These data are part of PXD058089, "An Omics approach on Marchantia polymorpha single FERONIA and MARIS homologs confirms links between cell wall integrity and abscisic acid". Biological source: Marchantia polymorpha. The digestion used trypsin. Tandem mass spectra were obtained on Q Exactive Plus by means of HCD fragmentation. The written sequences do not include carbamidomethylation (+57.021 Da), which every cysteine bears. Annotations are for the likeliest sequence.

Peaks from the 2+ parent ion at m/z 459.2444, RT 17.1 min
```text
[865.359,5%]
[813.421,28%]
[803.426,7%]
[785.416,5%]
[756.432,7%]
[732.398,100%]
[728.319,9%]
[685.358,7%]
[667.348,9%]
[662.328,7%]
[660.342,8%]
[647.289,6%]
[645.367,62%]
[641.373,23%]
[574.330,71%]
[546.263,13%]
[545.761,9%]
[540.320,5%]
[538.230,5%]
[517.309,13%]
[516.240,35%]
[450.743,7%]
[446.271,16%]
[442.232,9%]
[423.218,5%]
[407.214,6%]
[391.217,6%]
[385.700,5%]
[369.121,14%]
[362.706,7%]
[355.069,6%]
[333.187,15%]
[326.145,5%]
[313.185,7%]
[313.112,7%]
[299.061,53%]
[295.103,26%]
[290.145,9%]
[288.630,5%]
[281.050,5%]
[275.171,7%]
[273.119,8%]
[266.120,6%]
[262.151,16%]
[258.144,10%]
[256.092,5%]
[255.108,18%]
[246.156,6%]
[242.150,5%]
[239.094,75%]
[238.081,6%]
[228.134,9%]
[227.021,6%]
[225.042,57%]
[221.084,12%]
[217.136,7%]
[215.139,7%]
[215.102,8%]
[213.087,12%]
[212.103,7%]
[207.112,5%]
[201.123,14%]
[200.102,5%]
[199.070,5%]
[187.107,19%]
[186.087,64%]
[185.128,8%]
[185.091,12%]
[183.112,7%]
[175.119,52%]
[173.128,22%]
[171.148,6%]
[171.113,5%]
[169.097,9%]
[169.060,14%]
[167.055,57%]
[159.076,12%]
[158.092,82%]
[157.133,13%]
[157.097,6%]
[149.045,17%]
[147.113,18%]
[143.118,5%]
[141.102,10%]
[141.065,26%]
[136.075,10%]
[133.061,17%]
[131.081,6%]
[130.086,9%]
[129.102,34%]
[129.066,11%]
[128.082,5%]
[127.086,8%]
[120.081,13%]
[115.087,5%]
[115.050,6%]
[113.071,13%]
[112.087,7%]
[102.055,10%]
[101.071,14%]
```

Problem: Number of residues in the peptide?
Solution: It has 10 residues.

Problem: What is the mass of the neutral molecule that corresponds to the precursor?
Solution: Applying (m/z − 1.00728) × 2 yields 916.474 Da.

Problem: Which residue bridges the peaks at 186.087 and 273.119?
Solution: Spacing 87.032 -> serine (S), residue mass 87.032.

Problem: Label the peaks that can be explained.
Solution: 112.087 [immonium R-NH3], 158.092 [a2], 169.060 [b2-NH3], 175.119 [y1], 186.087 [b2], 200.102 [internal AGA], 242.150 [internal GAL], 255.108 [b3-H2O], 256.092 [b3-NH3], 262.151 [y2], 273.119 [b3], 313.185 [internal AGAL], 326.145 [b4-H2O], 333.187 [y3], 446.271 [y4], 517.309 [y5], 574.330 [y6], 645.367 [y7], 732.398 [y8]

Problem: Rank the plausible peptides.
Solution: NASAGALASR
Est. probability: 99%

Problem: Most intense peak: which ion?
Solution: mz=732.398; ion=y8; description=the last 8 residues (SAGALASR), charge 1+

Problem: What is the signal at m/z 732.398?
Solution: m/z 732.398: y8, the last 8 residues (SAGALASR), charge 1+.

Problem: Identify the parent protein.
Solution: Glutamine synthetase (AXG93_2899s1310, A0A176VCM0), residues 48 to 57 (not unique: other genes encoding it, 1).

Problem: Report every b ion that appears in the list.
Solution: b2 and b3.